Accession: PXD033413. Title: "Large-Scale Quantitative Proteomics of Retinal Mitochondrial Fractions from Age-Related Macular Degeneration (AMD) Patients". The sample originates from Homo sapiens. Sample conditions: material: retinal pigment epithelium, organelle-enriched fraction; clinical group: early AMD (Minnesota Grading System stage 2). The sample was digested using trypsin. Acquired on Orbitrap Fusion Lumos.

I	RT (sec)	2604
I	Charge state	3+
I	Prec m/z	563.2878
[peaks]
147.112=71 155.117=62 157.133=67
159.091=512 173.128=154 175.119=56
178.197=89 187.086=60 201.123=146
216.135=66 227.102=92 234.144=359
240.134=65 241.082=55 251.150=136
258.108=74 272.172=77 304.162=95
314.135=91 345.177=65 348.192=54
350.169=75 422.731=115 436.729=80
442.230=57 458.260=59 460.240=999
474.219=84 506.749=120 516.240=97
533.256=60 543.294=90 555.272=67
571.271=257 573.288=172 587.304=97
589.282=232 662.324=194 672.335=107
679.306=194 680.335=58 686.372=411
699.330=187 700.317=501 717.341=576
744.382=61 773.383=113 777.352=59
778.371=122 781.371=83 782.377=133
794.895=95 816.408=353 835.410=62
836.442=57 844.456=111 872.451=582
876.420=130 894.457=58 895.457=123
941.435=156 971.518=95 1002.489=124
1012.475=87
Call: VTEKDIWVQEPESK (0.99)
Formula: C75H118N18O26
Explained intensity: 69%
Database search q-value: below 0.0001
Source protein: Amine oxidase [flavin-containing] A (MAOA, P21397)
Residues: 466-479
Organism: Homo sapiens
Order taken from the database: E3-K4, P11-E12
Explained peaks:
147.112  y1
159.091  imm. W
173.128  a2
201.123  b2
216.135  y2-H2O
227.102  internal EP
234.144  y2
258.108  internal QE
314.135  internal PES
345.177  y3-H2O
350.169  y6-H2O(2+)
436.729  b7(2+)
442.230  y4-H2O
458.260  b4
460.240  y4
474.219  internal TEKD
543.294  internal KDIW
555.272  b5-H2O
571.271  y5-H2O
573.288  b5
589.282  y5
686.372  b6
699.330  y6-H2O
700.317  y6-NH3
717.341  y6
794.895  y13(2+)
816.408  y7
844.456  a7
872.451  b7
971.518  b8
1002.489  y8